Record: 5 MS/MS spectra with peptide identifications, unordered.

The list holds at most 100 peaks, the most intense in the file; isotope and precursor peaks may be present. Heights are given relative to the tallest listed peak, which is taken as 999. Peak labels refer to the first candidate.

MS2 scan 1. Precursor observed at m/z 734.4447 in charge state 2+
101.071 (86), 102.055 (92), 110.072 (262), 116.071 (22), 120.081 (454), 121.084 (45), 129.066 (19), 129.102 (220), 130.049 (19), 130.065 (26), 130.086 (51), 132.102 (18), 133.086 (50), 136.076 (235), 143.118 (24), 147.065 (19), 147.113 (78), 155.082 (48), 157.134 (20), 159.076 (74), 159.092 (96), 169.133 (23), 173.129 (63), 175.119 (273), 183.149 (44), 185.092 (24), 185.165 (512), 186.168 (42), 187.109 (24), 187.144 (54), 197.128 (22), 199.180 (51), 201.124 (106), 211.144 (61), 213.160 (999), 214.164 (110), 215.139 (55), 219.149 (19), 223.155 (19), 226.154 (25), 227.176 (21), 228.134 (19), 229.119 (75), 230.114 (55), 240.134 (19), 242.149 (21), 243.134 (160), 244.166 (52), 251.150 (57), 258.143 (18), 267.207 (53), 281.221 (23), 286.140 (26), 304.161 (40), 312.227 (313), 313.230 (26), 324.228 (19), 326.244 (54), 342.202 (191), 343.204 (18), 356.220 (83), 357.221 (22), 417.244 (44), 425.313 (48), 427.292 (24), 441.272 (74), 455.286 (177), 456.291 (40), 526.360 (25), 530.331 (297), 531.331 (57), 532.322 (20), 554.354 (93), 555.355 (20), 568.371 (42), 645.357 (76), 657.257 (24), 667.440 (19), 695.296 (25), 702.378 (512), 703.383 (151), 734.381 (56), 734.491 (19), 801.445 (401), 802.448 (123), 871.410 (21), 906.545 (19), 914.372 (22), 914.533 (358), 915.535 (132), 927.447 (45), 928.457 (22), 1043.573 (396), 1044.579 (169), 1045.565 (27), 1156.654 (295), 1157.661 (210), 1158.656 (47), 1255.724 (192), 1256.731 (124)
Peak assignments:
  175.119 y1 +R
  304.161 y2 +E
  417.244 y3 +L
  530.331 y4 +L
  645.357 y5 +D
  702.378 y6 +G
  801.445 y7 +V
  914.533 y8 +L
  1043.573 y9 +E
  1156.654 y10 +L
  1255.724 y11 +V
  213.160 b2 +VL
  312.227 b3 +V
  425.313 b4 +L
  554.354 b5 +E
  667.440 b6 +L
  185.165 a2
  526.360 a5
  199.180 internal LL-CO
  201.124 internal DL-CO
  215.139 internal LE-CO
  227.176 internal LL
  229.119 internal DL
  243.134 internal LE
  286.140 internal GDL
  326.244 internal LVL
  342.202 internal VLE
  356.220 internal LEL
  455.286 internal LVLE
  102.055 immonium E
  186.168 a2 13C
  214.164 b2 13C
  313.230 b3 13C
  343.204 internal VLE 13C
  357.221 internal LEL 13C
  456.291 internal LVLE 13C
  531.331 y4 13C
  555.355 b5 13C
  703.383 y6 13C
  802.448 y7 13C
  915.535 y8 13C
  1044.579 y9 13C
  1157.661 y10 13C
  1158.656 y10 13C2
  1256.731 y11 13C
Leading candidate: VLVLELVGDLLER
Certainty: 0.99

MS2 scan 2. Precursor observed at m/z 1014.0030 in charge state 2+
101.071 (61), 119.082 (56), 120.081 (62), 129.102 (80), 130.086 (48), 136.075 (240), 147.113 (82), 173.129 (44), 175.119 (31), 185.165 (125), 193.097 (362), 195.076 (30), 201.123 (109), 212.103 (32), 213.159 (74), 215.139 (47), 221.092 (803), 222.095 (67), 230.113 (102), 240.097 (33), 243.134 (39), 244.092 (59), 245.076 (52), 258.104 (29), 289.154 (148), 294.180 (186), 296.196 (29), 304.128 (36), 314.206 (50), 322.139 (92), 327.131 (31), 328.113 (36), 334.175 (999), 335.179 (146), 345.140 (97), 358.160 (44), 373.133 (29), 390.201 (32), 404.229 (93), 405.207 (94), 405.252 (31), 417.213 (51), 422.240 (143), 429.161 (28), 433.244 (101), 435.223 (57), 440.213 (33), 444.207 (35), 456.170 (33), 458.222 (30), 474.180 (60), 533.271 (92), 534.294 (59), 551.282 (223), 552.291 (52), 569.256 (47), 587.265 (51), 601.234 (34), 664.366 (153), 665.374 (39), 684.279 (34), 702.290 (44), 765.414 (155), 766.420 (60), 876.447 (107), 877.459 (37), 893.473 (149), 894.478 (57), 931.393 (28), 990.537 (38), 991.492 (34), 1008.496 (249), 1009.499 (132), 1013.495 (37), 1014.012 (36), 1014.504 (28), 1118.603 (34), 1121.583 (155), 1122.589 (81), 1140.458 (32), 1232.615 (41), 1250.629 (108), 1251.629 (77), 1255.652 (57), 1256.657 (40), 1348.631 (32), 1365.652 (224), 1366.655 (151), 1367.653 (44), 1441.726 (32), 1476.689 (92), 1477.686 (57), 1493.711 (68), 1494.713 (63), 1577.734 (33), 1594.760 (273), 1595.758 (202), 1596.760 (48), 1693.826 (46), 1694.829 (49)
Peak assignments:
  147.113 y1 +K
  294.180 y2 +F
  422.240 y3 +Q
  551.282 y4 +E
  664.366 y5 +L
  765.414 y6 +T
  893.473 y7 +Q
  1008.496 y8 +D
  1121.583 y9 +L
  1250.629 y10 +E
  1365.652 y11 +D
  1493.711 y12 +Q
  1594.760 y13 +T
  1693.826 y14 +V
  221.092 b2 +GY
  334.175 b3 +L
  433.244 b4 +V
  534.294 b5 +T
  129.102 y1-H2O
  130.086 y1-NH3
  404.229 y3-H2O
  533.271 y4-H2O
  876.447 y7-NH3
  1232.615 y10-H2O
  1348.631 y11-NH3
  1476.689 y12-NH3
  1577.734 y13-NH3
  193.097 a2
  405.252 a4
  173.129 internal VT-CO
  185.165 internal LV-CO
  201.123 internal VT
  212.103 internal TQ-H2O
  213.159 internal LV
  215.139 internal TL
  230.113 internal TQ
  243.134 internal EL
  244.092 internal QD
  245.076 internal DE
  296.196 internal LVT-H2O
  314.206 internal LVT
  327.131 internal TQD-H2O
  345.140 internal TQD
  358.160 internal DEL
  373.133 internal QDE
  444.207 internal VTQD
  458.222 internal LDQT
  474.180 internal TQDE
  101.071 immonium Q
  120.081 immonium F
  136.075 immonium Y
  222.095 b2 13C
  335.179 b3 13C
  665.374 y5 13C
  766.420 y6 13C
  894.478 y7 13C
  1009.499 y8 13C
  1122.589 y9 13C
  1251.629 y10 13C
  1366.655 y11 13C
  1367.653 y11 13C2
  1477.686 y12-NH3 13C
  1494.713 y12 13C
  1595.758 y13 13C
  1596.760 y13 13C2
  1694.829 y14 13C
Leading candidate: GYLVTQDELDQTLEQFK
Certainty: 0.99

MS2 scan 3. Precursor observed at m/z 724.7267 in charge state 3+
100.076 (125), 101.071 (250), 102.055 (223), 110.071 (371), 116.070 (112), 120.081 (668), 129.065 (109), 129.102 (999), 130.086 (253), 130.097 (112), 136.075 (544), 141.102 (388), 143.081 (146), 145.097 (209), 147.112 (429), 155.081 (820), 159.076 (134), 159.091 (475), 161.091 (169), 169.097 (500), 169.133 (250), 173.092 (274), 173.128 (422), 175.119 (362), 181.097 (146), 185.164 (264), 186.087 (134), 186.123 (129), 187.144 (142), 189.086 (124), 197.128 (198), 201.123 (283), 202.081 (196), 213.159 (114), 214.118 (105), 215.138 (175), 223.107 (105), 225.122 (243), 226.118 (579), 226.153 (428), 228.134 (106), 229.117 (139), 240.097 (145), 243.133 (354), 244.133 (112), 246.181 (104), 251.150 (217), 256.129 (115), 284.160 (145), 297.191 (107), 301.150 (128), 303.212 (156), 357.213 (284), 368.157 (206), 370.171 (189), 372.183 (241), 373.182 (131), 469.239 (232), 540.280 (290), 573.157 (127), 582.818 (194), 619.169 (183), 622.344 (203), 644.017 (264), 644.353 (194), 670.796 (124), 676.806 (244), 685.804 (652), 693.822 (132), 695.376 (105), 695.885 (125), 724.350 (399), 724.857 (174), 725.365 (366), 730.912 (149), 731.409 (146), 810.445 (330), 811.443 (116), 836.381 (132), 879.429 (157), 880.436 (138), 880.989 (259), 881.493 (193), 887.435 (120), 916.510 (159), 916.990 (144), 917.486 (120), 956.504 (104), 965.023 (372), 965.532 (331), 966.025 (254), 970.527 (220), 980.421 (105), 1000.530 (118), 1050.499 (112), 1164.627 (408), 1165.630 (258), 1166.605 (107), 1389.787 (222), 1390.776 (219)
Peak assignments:
  147.112 y1 +K
  246.181 y2 +V
  622.344 y6
  1164.627 y11
  582.818 y11²⁺
  1389.787 y13 +PK
  730.912 y14²⁺ +A
  880.989 y17²⁺ +SNV
  916.510 y18²⁺ +A
  965.023 y19²⁺ +P
  1000.530 y20²⁺ +A
  173.092 b2 +AT
  129.102 y1-H2O
  130.086 y1-NH3
  956.504 y19-NH3²⁺
  155.081 b2-H2O
  226.118 b3-H2O
  810.445 b17-H2O²⁺
  145.097 a2
  256.129 internal PAS
  297.191 internal APK
  301.150 internal SNV
  370.171 internal PASN
  469.239 internal PASNV
  540.280 internal PASNVA
  120.081 immonium F
  731.409 y14²⁺ 13C
  881.493 y17²⁺ 13C
  965.532 y19²⁺ 13C
  1165.630 y11 13C
Leading candidate: ATAPASNVAPKPAFNLSTSTVK
Certainty: 0.90

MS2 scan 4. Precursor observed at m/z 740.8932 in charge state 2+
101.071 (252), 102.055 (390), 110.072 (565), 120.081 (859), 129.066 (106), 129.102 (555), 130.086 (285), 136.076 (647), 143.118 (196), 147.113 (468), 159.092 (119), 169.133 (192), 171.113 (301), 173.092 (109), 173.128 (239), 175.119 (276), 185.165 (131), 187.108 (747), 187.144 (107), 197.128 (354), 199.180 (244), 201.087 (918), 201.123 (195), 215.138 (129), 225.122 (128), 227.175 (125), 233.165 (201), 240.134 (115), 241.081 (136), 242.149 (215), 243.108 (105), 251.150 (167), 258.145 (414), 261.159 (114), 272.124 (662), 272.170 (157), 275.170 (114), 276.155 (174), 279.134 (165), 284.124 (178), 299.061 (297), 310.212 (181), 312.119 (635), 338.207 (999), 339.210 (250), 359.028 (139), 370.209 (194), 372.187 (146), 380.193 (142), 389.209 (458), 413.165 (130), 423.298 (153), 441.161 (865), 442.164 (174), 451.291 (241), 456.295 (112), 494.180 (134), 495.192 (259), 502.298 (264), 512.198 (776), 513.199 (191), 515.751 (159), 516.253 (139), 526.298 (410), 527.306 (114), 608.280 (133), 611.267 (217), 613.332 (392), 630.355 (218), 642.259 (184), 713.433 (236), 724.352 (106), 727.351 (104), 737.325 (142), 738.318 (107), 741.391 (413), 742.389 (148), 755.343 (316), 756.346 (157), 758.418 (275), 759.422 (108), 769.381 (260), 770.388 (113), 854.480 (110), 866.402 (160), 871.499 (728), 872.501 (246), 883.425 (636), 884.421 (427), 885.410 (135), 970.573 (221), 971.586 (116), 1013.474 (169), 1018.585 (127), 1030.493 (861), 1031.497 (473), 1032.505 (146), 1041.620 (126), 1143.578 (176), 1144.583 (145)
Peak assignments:
  147.113 y1 +K
  276.155 y2 +E
  526.298 y4 +HL
  769.381 y6 +NE
  883.425 y7 +N
  1030.493 y8 +F
  515.751 y8²⁺
  1143.578 y9 +L
  225.122 b2 +[-17.0265]-QI
  338.207 b3 +L
  451.291 b4 +L
  129.102 y1-H2O
  130.086 y1-NH3
  258.145 y2-H2O
  866.402 y7-NH3
  1013.474 y8-NH3
  197.128 a2
  310.212 a3
  423.298 a4
  380.193 internal EHL
  495.192 internal NNEH
  101.071 immonium Q
  102.055 immonium E
  110.072 immonium H
  120.081 immonium F
  339.210 b3 13C
  516.253 y8²⁺ 13C
  527.306 y4 13C
  770.388 y6 13C
  884.421 y7 13C
  1031.497 y8 13C
  1032.505 y8 13C2
  1144.583 y9 13C
Leading candidate: [-17.0265]-QILLFNNEHLEK
Certainty: 0.99

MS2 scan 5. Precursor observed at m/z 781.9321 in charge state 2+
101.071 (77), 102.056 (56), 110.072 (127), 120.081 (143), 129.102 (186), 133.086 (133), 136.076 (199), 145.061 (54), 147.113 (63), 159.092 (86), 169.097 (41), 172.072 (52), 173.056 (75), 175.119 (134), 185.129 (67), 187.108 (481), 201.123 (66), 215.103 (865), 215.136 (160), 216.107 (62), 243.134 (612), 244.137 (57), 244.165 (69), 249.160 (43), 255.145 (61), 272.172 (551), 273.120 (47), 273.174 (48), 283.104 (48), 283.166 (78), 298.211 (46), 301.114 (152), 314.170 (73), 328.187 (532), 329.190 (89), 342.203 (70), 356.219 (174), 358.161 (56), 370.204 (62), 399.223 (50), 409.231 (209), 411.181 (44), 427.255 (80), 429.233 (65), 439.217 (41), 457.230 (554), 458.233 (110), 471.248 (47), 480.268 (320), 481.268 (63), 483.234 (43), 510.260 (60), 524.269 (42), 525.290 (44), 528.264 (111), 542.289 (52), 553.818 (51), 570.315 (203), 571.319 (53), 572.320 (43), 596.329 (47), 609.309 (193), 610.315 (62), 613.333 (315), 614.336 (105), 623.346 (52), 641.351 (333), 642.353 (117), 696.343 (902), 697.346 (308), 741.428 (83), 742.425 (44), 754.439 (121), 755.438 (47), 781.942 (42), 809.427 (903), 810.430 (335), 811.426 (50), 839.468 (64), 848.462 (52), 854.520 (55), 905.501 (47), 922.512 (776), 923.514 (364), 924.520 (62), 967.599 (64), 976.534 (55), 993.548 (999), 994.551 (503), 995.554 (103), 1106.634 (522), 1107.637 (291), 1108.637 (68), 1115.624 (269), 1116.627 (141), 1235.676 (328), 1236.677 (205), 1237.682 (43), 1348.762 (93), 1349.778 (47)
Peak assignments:
  175.119 y1 +R
  272.172 y2 +P
  409.231 y3 +H
  480.268 y4 +A
  609.309 y5 +E
  696.343 y6 +S
  809.427 y7 +L
  922.512 y8 +L
  993.548 y9 +A
  1106.634 y10 +L
  553.818 y10²⁺
  1235.676 y11 +E
  1348.762 y12 +L
  215.103 b2 +DV
  328.187 b3 +L
  457.230 b4 +E
  570.315 b5 +L
  641.351 b6 +A
  754.439 b7 +L
  255.145 y2-NH3
  439.217 b4-H2O
  623.346 b6-H2O
  187.108 a2
  429.233 a4
  185.129 internal LA
  201.123 internal LS
  243.134 internal LE
  298.211 internal LAL
  314.170 internal ELA
  342.203 internal VLE
  356.219 internal LEL
  427.255 internal LELA
  102.056 immonium E
  110.072 immonium H
  216.107 b2 13C
  244.137 internal LE 13C
  273.174 y2 13C
  329.190 b3 13C
  458.233 b4 13C
  481.268 y4 13C
  571.319 b5 13C
  610.315 y5 13C
  642.353 b6 13C
  697.346 y6 13C
  755.438 b7 13C
  810.430 y7 13C
  923.514 y8 13C
  924.520 y8 13C2
  994.551 y9 13C
  995.554 y9 13C2
  1107.637 y10 13C
  1108.637 y10 13C2
  1236.677 y11 13C
  1237.682 y11 13C2
Leading candidate: DVLELALLSEAHPR
Certainty: 0.99

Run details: Species sampled: Drosophila melanogaster. Proteolysis was carried out with trypsin. Fragmentation was carried out by HCD, with Q Exactive as the instrument.